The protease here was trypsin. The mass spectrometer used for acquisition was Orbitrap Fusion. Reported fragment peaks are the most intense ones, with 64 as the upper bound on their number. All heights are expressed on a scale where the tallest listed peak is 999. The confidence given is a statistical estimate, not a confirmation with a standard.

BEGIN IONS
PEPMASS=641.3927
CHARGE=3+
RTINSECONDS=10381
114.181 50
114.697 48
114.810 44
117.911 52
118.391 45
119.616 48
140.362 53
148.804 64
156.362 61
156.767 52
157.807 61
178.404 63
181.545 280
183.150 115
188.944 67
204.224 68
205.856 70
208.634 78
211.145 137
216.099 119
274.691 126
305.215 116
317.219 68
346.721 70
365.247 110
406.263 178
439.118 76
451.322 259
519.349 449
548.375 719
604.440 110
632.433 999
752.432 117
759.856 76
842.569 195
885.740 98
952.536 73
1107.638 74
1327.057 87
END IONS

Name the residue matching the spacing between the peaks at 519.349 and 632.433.
The spacing of 113.084 matches leucine or isoleucine (L/I), whose residue mass is 113.084.

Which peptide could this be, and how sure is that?
[+304.2071]-TIIPLISQCTPK[+304.2071] (almost certain, 99%)

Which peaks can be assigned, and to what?
183.150 is internal IP-CO; 211.145 is internal IP; 216.099 is internal SQ; 274.691 is y2++; 305.215 is cleaved tag; 406.263 is b1; 451.322 is y1; 519.349 is b2; 548.375 is y2; 604.440 is a3; 632.433 is b3; 752.432 is y4; 842.569 is b5

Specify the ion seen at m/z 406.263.
m/z 406.263: b1, the first residue (T), charge 1+.